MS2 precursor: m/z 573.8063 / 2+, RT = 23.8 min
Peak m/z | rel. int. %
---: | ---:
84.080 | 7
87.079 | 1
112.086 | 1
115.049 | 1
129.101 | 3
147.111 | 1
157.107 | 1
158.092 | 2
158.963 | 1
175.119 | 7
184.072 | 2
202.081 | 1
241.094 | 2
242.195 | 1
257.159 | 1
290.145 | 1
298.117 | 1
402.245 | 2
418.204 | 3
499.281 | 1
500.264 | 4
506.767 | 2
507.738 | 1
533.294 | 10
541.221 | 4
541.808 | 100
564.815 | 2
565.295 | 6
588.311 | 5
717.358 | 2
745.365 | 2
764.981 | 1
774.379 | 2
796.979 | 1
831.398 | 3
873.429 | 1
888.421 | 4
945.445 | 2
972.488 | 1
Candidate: RLM[Oxidation]AQEQVR (55%)
Measured neutral mass: 1145.598 Da
Fragment ions:
m/z 112.086: immonium R-NH3
m/z 157.107: y1-H2O
m/z 158.092: y1-NH3
m/z 175.119: y1
m/z 242.195: a2
m/z 257.159: y2-NH3
m/z 402.245: y3
m/z 541.808: precursor-CH4SO²⁺
m/z 565.295: precursor-NH3²⁺
m/z 745.365: b6
m/z 873.429: b7
m/z 972.488: b8

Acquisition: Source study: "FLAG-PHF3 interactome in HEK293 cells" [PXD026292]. Taxonomy: Homo sapiens. The digestion used trypsin. The spectra come from Q Exactive, and fragmentation was by HCD.